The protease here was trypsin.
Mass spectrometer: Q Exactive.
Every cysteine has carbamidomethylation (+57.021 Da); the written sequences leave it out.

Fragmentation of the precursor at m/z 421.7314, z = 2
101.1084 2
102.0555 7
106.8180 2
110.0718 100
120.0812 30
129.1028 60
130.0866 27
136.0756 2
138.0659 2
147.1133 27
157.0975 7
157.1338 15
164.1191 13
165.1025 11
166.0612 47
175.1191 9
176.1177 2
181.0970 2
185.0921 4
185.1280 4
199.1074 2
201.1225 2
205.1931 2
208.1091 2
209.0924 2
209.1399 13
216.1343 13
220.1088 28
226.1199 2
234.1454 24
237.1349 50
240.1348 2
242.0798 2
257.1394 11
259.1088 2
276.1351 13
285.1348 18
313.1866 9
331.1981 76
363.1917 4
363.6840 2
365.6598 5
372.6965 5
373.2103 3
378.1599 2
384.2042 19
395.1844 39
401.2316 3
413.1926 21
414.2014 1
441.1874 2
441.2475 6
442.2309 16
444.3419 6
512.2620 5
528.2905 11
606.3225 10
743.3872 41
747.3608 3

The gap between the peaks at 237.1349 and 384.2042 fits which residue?
Measured gap 147.0693 versus residue mass 147.0684: a match to phenylalanine (F).

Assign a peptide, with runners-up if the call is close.
VHFQPSK
Estimated confidence: very strong

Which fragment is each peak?
101.1084: Imm-K
110.0718: Imm-H
120.0812: Imm-F
129.1028: y1-18
130.0866: y1-17
147.1133: y1
157.0975: int PS-28
185.0921: int PS
209.1399: a2
216.1343: y2-18
226.1199: int QP
234.1454: y2
237.1349: b2
257.1394: int HF-28
276.1351: int FQ
285.1348: int HF
313.1866: y3-18
331.1981: y3
363.1917: y6-18^2
363.6840: y6-17^2
384.2042: b3
413.1926: int HFQ
441.2475: y4-18
442.2309: y4-17
512.2620: b4
606.3225: y5
743.3872: y6

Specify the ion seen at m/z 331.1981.
m/z 331.1981 is identified as y3, representing the last 3 residues (PSK), charge 1+.

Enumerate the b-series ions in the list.
b2, b3 and b4.